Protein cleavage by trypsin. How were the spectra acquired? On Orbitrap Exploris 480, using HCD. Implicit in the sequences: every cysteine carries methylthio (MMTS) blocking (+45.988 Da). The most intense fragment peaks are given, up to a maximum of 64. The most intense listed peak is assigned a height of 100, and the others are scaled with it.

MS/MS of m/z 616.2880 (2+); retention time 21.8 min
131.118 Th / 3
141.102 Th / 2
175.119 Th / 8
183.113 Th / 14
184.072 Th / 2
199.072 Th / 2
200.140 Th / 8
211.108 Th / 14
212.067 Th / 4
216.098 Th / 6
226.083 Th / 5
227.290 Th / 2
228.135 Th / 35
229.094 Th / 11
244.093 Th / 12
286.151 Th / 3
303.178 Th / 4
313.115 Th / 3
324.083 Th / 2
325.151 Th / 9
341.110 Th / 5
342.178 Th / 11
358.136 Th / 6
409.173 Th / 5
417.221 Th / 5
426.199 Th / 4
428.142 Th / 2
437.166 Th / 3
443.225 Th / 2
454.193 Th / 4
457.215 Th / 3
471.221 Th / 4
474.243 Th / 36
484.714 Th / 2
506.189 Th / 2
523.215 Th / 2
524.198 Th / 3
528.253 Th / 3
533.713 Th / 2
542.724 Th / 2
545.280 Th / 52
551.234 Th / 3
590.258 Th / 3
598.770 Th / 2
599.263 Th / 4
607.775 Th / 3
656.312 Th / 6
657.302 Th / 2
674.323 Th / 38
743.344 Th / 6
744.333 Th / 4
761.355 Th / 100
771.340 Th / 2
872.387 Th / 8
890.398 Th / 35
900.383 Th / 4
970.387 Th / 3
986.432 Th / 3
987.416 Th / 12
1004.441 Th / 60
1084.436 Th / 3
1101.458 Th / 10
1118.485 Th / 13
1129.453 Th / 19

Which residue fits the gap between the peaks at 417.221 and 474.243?
The gap amounts to 57.022; the matching residue is glycine (G) at residue mass 57.021.

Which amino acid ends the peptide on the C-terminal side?
Arginine, symbol R.

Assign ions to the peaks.
175.119 y1+ +R, 303.178 y2+ +Q, 417.221 y3+ +N, 474.243 y4+ +G, 545.280 y5+ +A, 674.323 y6+ +E, 761.355 y7+ +S, 890.398 y8+ +E, 1004.441 y9+ +N, 1118.485 y10+ +N, 228.135 b2+ +LN, 342.178 b3+ +N, 471.221 b4+ +E, 286.151 y2-NH3+, 457.215 y4-NH3+, 528.253 y5-NH3+, 656.312 y6-H2O+, 657.302 y6-NH3+, 743.344 y7-H2O+, 744.333 y7-NH3+, 872.387 y8-H2O+, 986.432 y9-H2O+, 987.416 y9-NH3+, 1101.458 y10-NH3+, 551.234 y10-NH3++, 211.108 b2-NH3+, 325.151 b3-NH3+, 454.193 b4-NH3+, 200.140 a2+, 443.225 a4+, 607.775 precursor-NH3++, 216.098 internal NE-CO, 226.083 internal NE-H2O, 229.094 internal NN, 244.093 internal NE, 358.136 internal NNE

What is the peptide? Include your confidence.
  LNNESEAGNQR, high

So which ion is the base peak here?
For m/z 761.355, the assignment is y7+: the last 7 residues (SEAGNQR), charge 1+.

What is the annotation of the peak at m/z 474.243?
The annotation at m/z 474.243 is y4+, which stands for the last 4 residues (GNQR), charge 1+.

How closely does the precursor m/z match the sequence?
The calculated m/z equals 616.2867; accordingly, the error equals +2.1 ppm.

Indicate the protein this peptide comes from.
Protease Do-like 9 (DEGP9, Q9FL12), residues 65 to 75 (other genes whose proteins hold it: 1).